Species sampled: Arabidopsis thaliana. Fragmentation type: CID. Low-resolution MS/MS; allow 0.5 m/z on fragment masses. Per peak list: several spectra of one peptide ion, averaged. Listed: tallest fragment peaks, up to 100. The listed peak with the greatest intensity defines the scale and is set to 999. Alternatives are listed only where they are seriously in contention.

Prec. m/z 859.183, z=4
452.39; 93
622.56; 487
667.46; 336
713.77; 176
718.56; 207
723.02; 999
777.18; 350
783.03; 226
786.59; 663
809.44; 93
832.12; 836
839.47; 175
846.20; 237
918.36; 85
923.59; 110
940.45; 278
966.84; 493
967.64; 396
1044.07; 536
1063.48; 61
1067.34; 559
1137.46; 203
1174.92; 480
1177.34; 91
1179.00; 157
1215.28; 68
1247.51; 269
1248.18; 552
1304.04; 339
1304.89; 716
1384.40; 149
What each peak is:
622.56 b10++
667.46 y3+
723.02 b12++
809.44 y4-H2O+
918.36 y13++
923.59 y5-NH3+
940.45 y5+
966.84 y14++
1247.51 b22++
1304.04 b23++
1384.40 b24++
Proposed sequence: (+304.21)-HTGAGILSMANSGPNTNGSQFFIC(+57.02)TDK(+304.21)
Conf.: 0.90
Mods: an iTRAQ 8-plex tag on the N-terminus, carbamidomethylation on C24 and an iTRAQ 8-plex tag on K27
Calculated monoisotopic mass: 3432.7016 Da
Protein: Peptidyl-prolyl cis-trans isomerase CYP18-4 (CYP18-4, Q42406)
Protein positions: 99-125